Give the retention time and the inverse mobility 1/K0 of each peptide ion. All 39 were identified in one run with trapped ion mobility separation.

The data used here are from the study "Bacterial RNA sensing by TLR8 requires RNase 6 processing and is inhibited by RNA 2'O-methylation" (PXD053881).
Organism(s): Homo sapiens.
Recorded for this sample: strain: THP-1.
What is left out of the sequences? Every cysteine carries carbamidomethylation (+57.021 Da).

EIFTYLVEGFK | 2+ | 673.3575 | 85.0 min | 0.969
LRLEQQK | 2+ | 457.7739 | 6.8 min | 0.807
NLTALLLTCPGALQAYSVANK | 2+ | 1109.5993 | 86.1 min | 1.245
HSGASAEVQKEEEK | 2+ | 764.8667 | 2.7 min | 1.057
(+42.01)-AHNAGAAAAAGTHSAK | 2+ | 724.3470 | 6.8 min | 1.087
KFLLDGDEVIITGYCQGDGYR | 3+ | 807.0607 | 74.6 min | 0.924
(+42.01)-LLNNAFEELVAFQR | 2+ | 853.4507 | 93.2 min | 1.081
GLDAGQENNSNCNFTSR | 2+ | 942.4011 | 23.2 min | 1.072
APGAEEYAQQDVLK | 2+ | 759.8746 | 37.9 min | 1.006
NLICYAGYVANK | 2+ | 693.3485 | 18.8 min | 0.953
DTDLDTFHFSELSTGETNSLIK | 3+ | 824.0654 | 79.7 min | 0.951
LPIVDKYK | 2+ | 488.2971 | 27.5 min | 0.826
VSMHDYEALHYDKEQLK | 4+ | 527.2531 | 36.2 min | 0.789
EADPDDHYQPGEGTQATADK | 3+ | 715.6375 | 14.0 min | 0.860
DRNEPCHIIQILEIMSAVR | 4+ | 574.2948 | 88.3 min | 0.830
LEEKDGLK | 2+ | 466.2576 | 12.3 min | 0.797
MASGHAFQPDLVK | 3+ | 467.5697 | 30.7 min | 0.805
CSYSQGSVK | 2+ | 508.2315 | 6.8 min | 0.830
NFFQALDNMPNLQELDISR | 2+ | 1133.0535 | 90.4 min | 1.215
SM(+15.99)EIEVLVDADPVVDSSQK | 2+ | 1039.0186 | 71.7 min | 1.190
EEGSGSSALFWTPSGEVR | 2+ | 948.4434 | 67.6 min | 1.086
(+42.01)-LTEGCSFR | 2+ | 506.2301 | 28.0 min | 0.839
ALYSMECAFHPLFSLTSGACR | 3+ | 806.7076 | 84.4 min | 0.939
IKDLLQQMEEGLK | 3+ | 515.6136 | 71.9 min | 0.800
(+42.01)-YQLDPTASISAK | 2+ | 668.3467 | 59.7 min | 0.960
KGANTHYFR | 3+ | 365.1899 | 4.6 min | 0.693
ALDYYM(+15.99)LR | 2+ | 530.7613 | 43.4 min | 0.853
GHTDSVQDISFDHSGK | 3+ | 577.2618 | 20.7 min | 0.866
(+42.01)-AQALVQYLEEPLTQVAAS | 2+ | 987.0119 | 94.5 min | 1.176
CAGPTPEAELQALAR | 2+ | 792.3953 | 66.1 min | 1.039
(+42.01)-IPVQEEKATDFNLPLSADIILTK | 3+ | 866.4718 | 86.4 min | 1.128
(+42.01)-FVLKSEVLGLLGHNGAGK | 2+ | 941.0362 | 94.9 min | 1.149
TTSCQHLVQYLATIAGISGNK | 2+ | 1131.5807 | 84.4 min | 1.242
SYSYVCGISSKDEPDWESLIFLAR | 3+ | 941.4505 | 88.1 min | 0.994
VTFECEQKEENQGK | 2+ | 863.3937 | 10.4 min | 1.062
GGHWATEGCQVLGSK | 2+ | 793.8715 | 28.2 min | 1.021
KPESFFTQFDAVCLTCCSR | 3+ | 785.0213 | 75.3 min | 0.906
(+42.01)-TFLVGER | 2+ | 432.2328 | 51.2 min | 0.749
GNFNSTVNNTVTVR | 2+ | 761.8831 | 32.5 min | 0.996